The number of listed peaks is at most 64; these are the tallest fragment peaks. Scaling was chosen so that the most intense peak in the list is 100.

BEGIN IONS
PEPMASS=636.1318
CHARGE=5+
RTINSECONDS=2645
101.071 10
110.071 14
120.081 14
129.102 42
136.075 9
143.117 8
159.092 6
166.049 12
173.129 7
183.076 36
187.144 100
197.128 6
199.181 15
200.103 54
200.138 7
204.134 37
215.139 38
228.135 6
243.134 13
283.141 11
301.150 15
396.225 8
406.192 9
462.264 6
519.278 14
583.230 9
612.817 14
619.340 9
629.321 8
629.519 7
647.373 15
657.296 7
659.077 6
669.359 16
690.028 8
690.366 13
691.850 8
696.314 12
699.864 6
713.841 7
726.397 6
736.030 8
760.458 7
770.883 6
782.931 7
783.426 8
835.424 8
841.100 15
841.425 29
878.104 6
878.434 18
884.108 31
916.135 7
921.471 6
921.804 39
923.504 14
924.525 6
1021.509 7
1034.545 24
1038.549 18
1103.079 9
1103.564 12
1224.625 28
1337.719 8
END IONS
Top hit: AQTIIENCVHPDYKNILWDYLKLSDGK
Chance of being right: 99%
Also possible: nothing close
Molecular formula: C144H222N36O43S; Error: +6.7 ppm; Explained intensity: 76%; Backbone bonds with an ion: 18 of 26; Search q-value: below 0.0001; Source protein: Succinate CoA transferase (Amuc_0206, B2UMA1); Position in protein: 440-466
Annotation:
* 204.13 = y2
* 406.19 = y4
* 519.28 = y5
* 647.37 = y6
* 760.46 = y7
* 923.50 = y8
* 462.26 = y8(2+)
* 1038.55 = y9
* 1224.63 = y10
* 612.82 = y10(2+)
* 1337.72 = y11
* 669.36 = y11(2+)
* 782.93 = y13(2+)
* 619.34 = y15(3+)
* 1034.55 = y17(2+)
* 690.03 = y17(3+)
* 1103.08 = y18(2+)
* 841.10 = y21(3+)
* 884.11 = y22(3+)
* 921.80 = y23(3+)
* 200.10 = b2
* 301.15 = b3
* 129.10 = y1-H2O
* 1021.51 = y9-NH3
* 183.08 = b2-NH3
* 283.14 = b3-H2O
* 396.23 = b4-H2O
* 187.14 = TI-CO internal
* 197.13 = TI-H2O internal
* 200.14 = NI-CO internal
* 215.14 = TI internal
* 228.14 = NI internal
* 243.13 = IE internal
* 101.07 = imm Q
* 110.07 = imm H
* 136.08 = imm Y
* 159.09 = imm W
* 690.37 = y17(3+) M+1
* 783.43 = y13(2+) M+1

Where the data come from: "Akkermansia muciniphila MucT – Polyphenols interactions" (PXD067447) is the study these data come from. Species of origin: Akkermansia muciniphila ATCC BAA-835. Proteins were proteolysed with trypsin. Peptides were fragmented with HCD and the spectra were recorded on Orbitrap Exploris 480.